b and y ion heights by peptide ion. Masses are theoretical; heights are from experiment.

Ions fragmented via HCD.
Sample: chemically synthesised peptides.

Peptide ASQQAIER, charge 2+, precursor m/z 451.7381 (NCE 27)
[159.0764,61%](b2) [175.1190,85%](y1) [304.1616,34%](y2)
[372.7036,10%](y6^2) [416.2196,11%](y7^2) [417.2456,39%](y3)
[488.2827,80%](y4) [599.3148,11%](b6) [616.3413,100%](y5)
[744.3999,26%](y6)

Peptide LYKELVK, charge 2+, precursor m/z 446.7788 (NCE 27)
[147.1128,27%](y1) [246.1812,7%](y2) [277.1547,16%](b2)
[308.7050,5%](y5^2) [324.1918,1%](b5^2) [359.2653,8%](y3)
[373.7260,1%](b6^2) [390.2367,27%](y6^2) [405.2496,1%](b3)
[488.3079,20%](y4) [534.2922,7%](b4) [616.4028,100%](y5)
[647.3763,9%](b5) [746.4447,10%](b6) [779.4662,53%](y6)

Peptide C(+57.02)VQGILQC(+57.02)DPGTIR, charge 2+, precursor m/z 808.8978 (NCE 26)
[175.1190,9%](y1) [260.1064,33%](b2) [288.2030,5%](y2)
[388.1649,31%](b3) [389.2507,1%](y3) [445.1864,30%](b4)
[446.2722,1%](y4) [473.7242,2%](y8^2) [530.2662,27%](y9^2)
[543.3250,91%](y5) [558.2704,33%](b5) [658.3519,13%](y6)
[671.3545,15%](b6) [679.3483,26%](y12^2) [728.8824,1%](y13^2)
[799.4131,9%](b7) [818.3825,38%](y7) [946.4411,55%](y8)
[959.4437,4%](b8) [1059.5251,100%](y9) [1074.4707,9%](b9)
[1172.6093,10%](y10) [1229.6307,46%](y11) [1357.6892,19%](y12)

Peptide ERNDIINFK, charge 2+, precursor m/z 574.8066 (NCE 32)
[147.1128,50%](y1) [258.1141,1%](b4^2) [286.1510,6%](b2)
[294.1812,62%](y2) [314.6561,3%](b5^2) [371.1981,3%](b6^2)
[400.1939,3%](b3) [408.2242,36%](y3) [428.2196,3%](b7^2)
[501.7538,7%](b8^2) [510.2853,27%](y8^2) [515.2208,57%](b4)
[521.3082,11%](y4) [628.3049,72%](b5) [634.3923,10%](y5)
[741.3890,73%](b6) [749.4192,2%](y6) [855.4319,100%](b7)
[863.4622,5%](y7) [1002.5003,25%](b8)

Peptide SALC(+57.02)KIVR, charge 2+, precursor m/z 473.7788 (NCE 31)
[159.0764,29%](b2) [175.1190,18%](y1) [258.1868,1%](y4^2)
[272.1605,11%](b3) [274.1874,12%](y2) [338.2021,39%](y5^2)
[387.2714,27%](y3) [394.7442,60%](y6^2) [430.2628,28%](y7^2)
[432.1911,3%](b4) [515.3664,52%](y4) [560.2861,1%](b5)
[673.3702,5%](b6) [675.3970,100%](y5) [772.4386,3%](b7)
[788.4811,52%](y6) [859.5182,2%](y7)

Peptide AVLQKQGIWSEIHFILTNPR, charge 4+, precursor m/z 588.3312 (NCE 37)
[171.1128,53%](b2) [175.1190,14%](y1) [272.1717,22%](y2)
[284.1969,7%](b3) [333.1908,6%](y8^3) [386.2146,13%](y3)
[487.2623,31%](y4) [499.2825,40%](y8^2) [555.8246,9%](y9^2)
[556.3166,8%](b10^2) [600.3464,66%](y5) [620.3458,8%](y10^2)
[647.0231,7%](y16^3) [663.8619,26%](y11^2) [713.4304,79%](y6)
[725.4304,15%](b7) [756.9016,30%](y12^2) [813.4435,6%](y13^2)
[838.5145,7%](b8) [841.9543,14%](y14^2) [860.4988,100%](y7)
[905.9836,8%](y15^2) [970.0311,14%](y16^2) [997.5578,65%](y8)
[1110.6418,9%](y9) [1111.6259,8%](b10) [1239.6844,6%](y10)
[1240.6685,6%](b11) [1326.7164,10%](y11) [1512.7958,8%](y12)

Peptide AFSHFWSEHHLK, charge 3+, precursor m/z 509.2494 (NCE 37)
[147.1128,52%](y1) [199.1315,2%](y3^2) [219.1128,42%](b2)
[260.1969,41%](y2) [267.6610,13%](y4^2) [375.6983,2%](y6^2)
[397.2558,100%](y3) [443.2037,20%](b4) [468.7379,4%](y7^2)
[534.3147,47%](y4) [542.2722,4%](y8^2) [590.2722,26%](b5)
[610.8016,21%](y9^2) [654.3176,15%](y10^2) [663.3573,17%](y5)
[750.3893,65%](y6) [776.3515,9%](b6) [863.3835,6%](b7)
[936.4686,67%](y7) [992.4261,4%](b8) [1083.5370,58%](y8)
[1129.4850,7%](b9)

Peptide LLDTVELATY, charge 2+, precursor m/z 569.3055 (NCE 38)
[182.0812,100%](y1) [227.1754,10%](b2) [283.1288,27%](y2)
[342.2024,8%](b3) [443.2500,7%](b4) [542.3184,3%](b5)
[671.3610,6%](b6) [784.4451,2%](b7) [956.5299,18%](b9)

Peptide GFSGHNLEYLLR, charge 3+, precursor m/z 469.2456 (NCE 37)
[175.1190,80%](y1) [201.1472,1%](y3^2) [205.0972,23%](b2)
[282.6788,1%](y4^2) [288.2030,40%](y2) [292.1292,1%](b3)
[357.1719,9%](b7^2) [401.2871,48%](y3) [486.2096,4%](b5)
[503.2249,3%](b9^2) [529.2931,24%](y8^2) [557.8038,4%](y9^2)
[564.3504,100%](y4) [600.2525,7%](b6) [601.3198,6%](y10^2)
[616.3090,2%](b11^2) [693.3930,49%](y5) [713.3365,4%](b7)
[806.4771,45%](y6) [842.3792,2%](b8) [920.5200,80%](y7)
[1057.5789,2%](y8) [1118.5265,1%](b10)

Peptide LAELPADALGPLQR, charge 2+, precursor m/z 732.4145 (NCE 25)
[175.1190,2%](y1) [185.1284,22%](b2) [303.1775,1%](y2)
[314.1711,83%](b3) [416.2616,1%](y3) [427.2551,32%](b4)
[470.7642,1%](y9^2) [513.3143,9%](y4) [519.2905,47%](y10^2)
[524.3079,2%](b5) [570.3358,24%](y5) [575.8326,15%](y11^2)
[595.3450,2%](b6) [640.3539,2%](y12^2) [675.8724,1%](y13^2)
[683.4199,8%](y6) [710.3719,2%](b7) [754.4570,7%](y7)
[781.4091,4%](b8) [869.4839,5%](y8) [894.4931,4%](b9)
[940.5211,5%](y9) [951.5146,1%](b10) [1037.5739,100%](y10)
[1048.5674,1%](b11) [1150.6578,4%](y11) [1161.6514,1%](b12)
[1279.7004,2%](y12) [1289.7100,1%](b13) [1350.7375,1%](y13)

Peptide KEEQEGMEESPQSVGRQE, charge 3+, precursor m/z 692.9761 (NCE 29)
[148.0604,5%](y1) [258.1448,2%](b2) [276.1190,3%](y2)
[294.6586,2%](y5^2) [338.1747,1%](y6^2) [351.1587,3%](b6^2)
[387.1874,3%](b3) [402.2039,2%](y7^2) [416.6789,1%](b7^2)
[432.2201,4%](y3) [450.7303,100%](y8^2) [481.2002,3%](b8^2)
[489.2416,55%](y4) [494.2463,10%](y9^2) [515.2460,4%](b4)
[545.7215,3%](b9^2) [588.3100,25%](y5) [589.2375,3%](b10^2)
[637.7639,2%](b11^2) [644.2886,8%](b5) [675.3420,77%](y6)
[701.3101,12%](b6) [701.7932,1%](b12^2) [745.3092,2%](b13^2)
[803.4006,23%](y7) [832.3505,22%](b7) [900.4534,57%](y8)
[961.3931,18%](b8) [987.4854,9%](y9) [1090.4358,16%](b9)
[1116.5280,3%](y10) [1177.4678,28%](b10) [1245.5706,1%](y11)

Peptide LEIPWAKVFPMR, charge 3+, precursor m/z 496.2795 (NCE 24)
[175.1190,1%](y1) [202.1097,1%](y3^2) [243.1339,46%](b2)
[356.2180,4%](b3) [389.2256,1%](y6^2) [403.2122,6%](y3)
[424.7442,1%](y7^2) [517.7839,6%](y8^2) [550.2806,5%](y4)
[566.3102,100%](y9^2) [622.8522,73%](y10^2) [649.3490,5%](y5)
[687.3735,29%](y11^2) [710.3872,1%](b6) [777.4440,3%](y6)
[848.4811,5%](y7) [937.5505,1%](b8) [1034.5604,2%](y8)
[1131.6132,1%](y9)

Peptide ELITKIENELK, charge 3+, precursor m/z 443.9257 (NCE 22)
[147.1128,2%](y1) [243.1339,3%](b2) [260.1969,4%](y2)
[293.1840,1%](b5^2) [373.2082,2%](y6^2) [389.2395,1%](y3)
[437.2556,20%](y7^2) [487.7795,100%](y8^2) [503.2824,6%](y4)
[544.3215,62%](y9^2) [585.3607,1%](b5) [600.8635,2%](y10^2)
[632.3250,7%](y5) [745.4091,9%](y6) [873.5040,1%](y7)
[941.5302,1%](b8) [974.5517,1%](y8)

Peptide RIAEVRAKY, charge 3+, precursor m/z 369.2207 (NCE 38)
[182.0812,100%](y1) [270.1924,41%](b2) [341.2296,52%](b3)
[363.2245,95%](b6^2) [398.7430,53%](b7^2) [462.7905,37%](b8^2)
[470.2722,99%](b4) [537.3143,13%](y4) [569.3406,36%](b5)
[836.4625,11%](y7)